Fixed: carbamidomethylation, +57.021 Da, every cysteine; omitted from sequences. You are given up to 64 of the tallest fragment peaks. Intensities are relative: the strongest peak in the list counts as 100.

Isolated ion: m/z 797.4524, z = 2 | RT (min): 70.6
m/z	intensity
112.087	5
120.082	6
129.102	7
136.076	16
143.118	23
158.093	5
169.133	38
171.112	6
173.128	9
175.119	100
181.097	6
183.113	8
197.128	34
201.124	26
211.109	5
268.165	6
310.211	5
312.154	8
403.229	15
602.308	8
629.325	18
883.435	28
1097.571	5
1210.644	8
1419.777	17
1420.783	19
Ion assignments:
| m/z | ion |
|---|---|
| 112.087 | immonium R-NH3 |
| 143.118 | a(2) |
| 158.093 | y(1)-NH3 |
| 169.133 | PV-CO internal |
| 171.112 | b(2) |
| 173.128 | VT-CO internal |
| 175.119 | y(1) |
| 183.113 | VT-H2O internal |
| 197.128 | PV internal |
| 201.124 | VT internal |
| 268.165 | b(3) |
| 310.211 | IPV internal |
| 403.229 | y(3) |
| 629.325 | y(5) |
| 1210.644 | y(10)-NH3 |
| 1419.777 | b(13) |
| 1420.783 | b(13) isotope |
Hits:
  GIPVLEVTRPELDR 90%
Chemical formula: C70H120N20O22
Intensity explained: 79%
Observed mass: 1592.890 Da

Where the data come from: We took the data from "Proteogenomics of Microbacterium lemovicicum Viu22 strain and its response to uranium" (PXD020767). The material is from Microbacterium sp. LEw-1055. The peptides come from proteins digested with trypsin. Which instrument? Q Exactive HF.